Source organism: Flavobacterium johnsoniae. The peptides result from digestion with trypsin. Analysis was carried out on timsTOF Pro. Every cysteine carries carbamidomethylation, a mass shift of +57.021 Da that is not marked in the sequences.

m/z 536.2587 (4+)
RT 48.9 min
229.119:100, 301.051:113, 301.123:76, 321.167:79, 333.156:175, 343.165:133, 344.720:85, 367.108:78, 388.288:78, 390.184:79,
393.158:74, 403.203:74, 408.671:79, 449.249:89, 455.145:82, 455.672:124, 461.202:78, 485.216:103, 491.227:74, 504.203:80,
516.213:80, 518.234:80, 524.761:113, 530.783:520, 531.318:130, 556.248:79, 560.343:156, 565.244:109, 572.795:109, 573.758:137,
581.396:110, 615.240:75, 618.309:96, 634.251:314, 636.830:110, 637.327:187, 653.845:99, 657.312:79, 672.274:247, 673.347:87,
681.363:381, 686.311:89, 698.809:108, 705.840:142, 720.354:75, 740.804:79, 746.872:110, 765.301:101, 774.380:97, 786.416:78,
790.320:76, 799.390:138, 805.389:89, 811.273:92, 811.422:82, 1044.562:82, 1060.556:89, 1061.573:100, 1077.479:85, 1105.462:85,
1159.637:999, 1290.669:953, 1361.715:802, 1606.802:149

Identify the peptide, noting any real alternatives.
1. ESTAFNMAMVEENKGDLKK, secure, 99%

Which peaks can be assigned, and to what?
1159.637	y10
1290.669	y11
1361.715	y12
530.783	y9++
681.363	y12++
637.327	y11-NH3++
333.156	internal-AFN
560.343	y5
1606.802	y14
636.830	y11-H2O++
746.872	y13++
229.119	internal-VE
1060.556	y9
344.720	y6++
518.234	b5-H2O
388.288	y3
393.158	internal-FNM